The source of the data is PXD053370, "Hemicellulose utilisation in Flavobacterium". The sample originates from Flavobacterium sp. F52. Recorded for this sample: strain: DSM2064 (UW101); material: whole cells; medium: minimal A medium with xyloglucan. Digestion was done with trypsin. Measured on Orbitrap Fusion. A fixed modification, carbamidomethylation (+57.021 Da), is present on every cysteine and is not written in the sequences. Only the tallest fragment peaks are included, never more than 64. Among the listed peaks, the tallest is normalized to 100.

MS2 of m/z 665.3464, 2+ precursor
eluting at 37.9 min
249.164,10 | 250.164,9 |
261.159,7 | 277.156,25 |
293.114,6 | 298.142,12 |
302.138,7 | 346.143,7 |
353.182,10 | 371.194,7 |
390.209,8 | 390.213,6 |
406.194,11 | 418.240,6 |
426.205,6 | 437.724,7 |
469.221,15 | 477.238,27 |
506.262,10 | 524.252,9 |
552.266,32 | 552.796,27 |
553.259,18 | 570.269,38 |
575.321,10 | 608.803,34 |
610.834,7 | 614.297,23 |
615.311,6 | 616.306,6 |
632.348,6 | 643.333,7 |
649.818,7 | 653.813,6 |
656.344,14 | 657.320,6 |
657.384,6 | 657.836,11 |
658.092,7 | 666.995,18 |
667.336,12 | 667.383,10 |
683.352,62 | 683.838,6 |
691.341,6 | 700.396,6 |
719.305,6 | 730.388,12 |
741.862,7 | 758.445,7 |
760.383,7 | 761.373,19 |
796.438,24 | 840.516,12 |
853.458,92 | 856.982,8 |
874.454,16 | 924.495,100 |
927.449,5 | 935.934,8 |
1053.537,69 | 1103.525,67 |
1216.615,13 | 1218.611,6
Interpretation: LYEAGLITYMR
Estimated probability: 99%
Elemental formula: C61H96N14O17S
Theoretical neutral mass: 1328.6799 Da
Bonds covered: 8 of 10
Observed mass: 1328.678 Da
Order not shown by the fragments: Y9-R11
Peaks accounted for: 277.156 is b2; 293.114 is internal-YE; 371.194 is internal-EAGL; 390.209 is y6-NH3++; 406.194 is b3; 469.221 is y3; 477.238 is b4; 570.269 is y4; 608.803 is y10++; 656.344 is precursor-H2O++; 683.352 is y5; 796.438 is y6; 853.458 is y7; 924.495 is y8; 1053.537 is y9